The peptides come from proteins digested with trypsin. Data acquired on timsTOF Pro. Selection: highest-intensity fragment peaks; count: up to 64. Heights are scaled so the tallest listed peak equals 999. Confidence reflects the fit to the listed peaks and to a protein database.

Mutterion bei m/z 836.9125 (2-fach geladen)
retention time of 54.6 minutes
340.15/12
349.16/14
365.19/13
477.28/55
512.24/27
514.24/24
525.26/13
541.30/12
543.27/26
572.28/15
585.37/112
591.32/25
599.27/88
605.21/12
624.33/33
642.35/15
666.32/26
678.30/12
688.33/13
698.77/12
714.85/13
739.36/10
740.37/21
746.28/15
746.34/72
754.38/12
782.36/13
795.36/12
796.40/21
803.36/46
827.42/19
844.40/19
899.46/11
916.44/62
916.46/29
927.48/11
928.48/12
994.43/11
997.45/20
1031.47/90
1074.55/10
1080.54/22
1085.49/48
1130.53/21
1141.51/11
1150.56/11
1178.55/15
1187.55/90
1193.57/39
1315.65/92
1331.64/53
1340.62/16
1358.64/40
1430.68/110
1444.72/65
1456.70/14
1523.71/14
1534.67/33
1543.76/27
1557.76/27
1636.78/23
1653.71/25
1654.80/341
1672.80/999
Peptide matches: {"ELDKGVDAVFSYSDK": "near certain, 99%"}
Modified residues: none; Molecular formula: C74H113N17O27; Calculated mass: 1671.7992 Da; Precursor error: +6.7 ppm; Share of listed intensity explained: 57%; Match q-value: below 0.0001; Protein: Hemopexin (hpxb, A0A674EBN8); Observed mass: 1671.810 Da
Fragment ions: 340.15 is b3-H2O, 512.24 is y4, 525.26 is b5-H2O, 543.27 is b5, 572.28 is b11-H2O 2+, 599.27 is y5, 624.33 is b6-H2O, 642.35 is b6, 739.36 is b7-H2O, 746.34 is y6, 916.44 is y8, 927.48 is b9, 928.48 is b9 iso1, 1031.47 is y9, 1074.55 is b10, 1130.53 is y10, 1187.55 is y11, 1315.65 is y12, 1430.68 is y13, 1543.76 is y14, 1672.80 is p